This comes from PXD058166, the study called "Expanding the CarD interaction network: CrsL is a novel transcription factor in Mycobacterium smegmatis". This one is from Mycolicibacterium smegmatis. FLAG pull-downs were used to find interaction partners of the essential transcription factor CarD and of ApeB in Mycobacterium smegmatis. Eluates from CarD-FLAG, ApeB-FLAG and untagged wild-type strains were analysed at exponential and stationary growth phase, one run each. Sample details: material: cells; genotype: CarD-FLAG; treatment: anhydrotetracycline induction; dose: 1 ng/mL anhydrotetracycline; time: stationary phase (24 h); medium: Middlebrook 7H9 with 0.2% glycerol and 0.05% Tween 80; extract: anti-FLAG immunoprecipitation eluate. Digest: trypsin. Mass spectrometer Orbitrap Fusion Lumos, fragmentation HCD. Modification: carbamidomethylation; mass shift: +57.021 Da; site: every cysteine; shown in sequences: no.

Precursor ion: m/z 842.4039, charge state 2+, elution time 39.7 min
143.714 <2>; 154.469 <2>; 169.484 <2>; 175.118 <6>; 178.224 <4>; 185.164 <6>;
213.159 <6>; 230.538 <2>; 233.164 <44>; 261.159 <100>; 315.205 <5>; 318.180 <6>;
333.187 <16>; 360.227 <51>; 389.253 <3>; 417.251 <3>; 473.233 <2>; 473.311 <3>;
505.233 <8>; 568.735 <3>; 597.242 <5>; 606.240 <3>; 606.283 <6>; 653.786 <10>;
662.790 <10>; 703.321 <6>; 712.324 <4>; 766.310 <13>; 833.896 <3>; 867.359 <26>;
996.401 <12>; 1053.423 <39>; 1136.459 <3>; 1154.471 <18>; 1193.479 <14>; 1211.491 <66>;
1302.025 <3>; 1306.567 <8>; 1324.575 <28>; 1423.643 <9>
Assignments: {"175.118": "y(1)+", "185.164": "internal LV-CO", "213.159": "internal LV", "233.164": "a(2)+", "261.159": "b(2)+", "333.187": "y(3)+", "360.227": "b(3)+", "473.311": "b(4)+", "505.233": "y(5)+", "568.735": "y(11)-H2O++", "597.242": "y(12)-H2O++", "606.283": "y(6)+", "653.786": "y(13)-H2O++", "662.790": "y(13)++", "703.321": "y(14)-H2O++", "712.324": "y(14)++", "766.310": "y(7)+", "867.359": "y(8)+", "996.401": "y(9)+", "1053.423": "y(10)+", "1136.459": "y(11)-H2O+", "1154.471": "y(11)+", "1193.479": "y(12)-H2O+", "1211.491": "y(12)+", "1306.567": "y(13)-H2O+", "1324.575": "y(13)+", "1423.643": "y(14)+"}
Candidate: FLVLGTGETCTGDSAR
Confidence: firm, 99%
Alternative assignments: none found
Molecular formula: C70H114N20O26S
Calculated mass: 1682.7934 Da
Precursor mass error: -0.1 ppm
Explained intensity: 93%
Backbone bonds with an ion: 12 of 15
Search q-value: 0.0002
Source protein: Iron-sulfur-binding reductase (MSMEI_0673, I7FE09)